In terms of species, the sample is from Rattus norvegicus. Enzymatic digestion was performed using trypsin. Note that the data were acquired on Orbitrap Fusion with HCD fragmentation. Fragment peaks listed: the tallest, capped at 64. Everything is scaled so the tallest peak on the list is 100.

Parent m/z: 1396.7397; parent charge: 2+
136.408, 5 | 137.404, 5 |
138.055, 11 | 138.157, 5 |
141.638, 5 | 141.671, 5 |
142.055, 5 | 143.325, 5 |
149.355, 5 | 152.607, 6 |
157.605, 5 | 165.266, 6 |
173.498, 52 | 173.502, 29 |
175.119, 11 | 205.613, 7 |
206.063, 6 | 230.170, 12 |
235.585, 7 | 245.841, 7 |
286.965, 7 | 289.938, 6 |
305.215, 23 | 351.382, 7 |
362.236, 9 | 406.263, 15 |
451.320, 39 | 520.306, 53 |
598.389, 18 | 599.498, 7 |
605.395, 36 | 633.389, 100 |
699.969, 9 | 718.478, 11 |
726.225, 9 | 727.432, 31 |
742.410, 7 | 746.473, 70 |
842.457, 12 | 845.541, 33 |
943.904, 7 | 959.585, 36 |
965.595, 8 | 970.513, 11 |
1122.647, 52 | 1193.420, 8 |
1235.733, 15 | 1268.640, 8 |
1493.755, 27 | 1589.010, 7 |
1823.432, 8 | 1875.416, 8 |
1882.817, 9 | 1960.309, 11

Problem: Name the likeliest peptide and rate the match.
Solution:
#1 (+304.21)-TNLIVNYLPQNM(+15.99)TQDEFK(+304.21) | 99%

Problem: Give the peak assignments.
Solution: 305.215 cleaved tag, 406.263 b1, 451.320 y1, 520.306 b2, 598.389 y2, 605.395 a3, 633.389 b3, 718.478 a4, 727.432 y3, 746.473 b4, 842.457 y4, 845.541 b5, 959.585 b6, 970.513 y5, 1122.647 b7, 1235.733 b8, 1268.640 y8-CH4SO, 1493.755 y10-CH4SO

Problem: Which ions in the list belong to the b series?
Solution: b1, b2, b3, b4, b5, b6, b7 and b8.

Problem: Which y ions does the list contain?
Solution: y1, y2, y3, y4 and y5.

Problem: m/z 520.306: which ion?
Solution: m/z 520.306, ion b2, the first 2 residues (TN), charge 1+.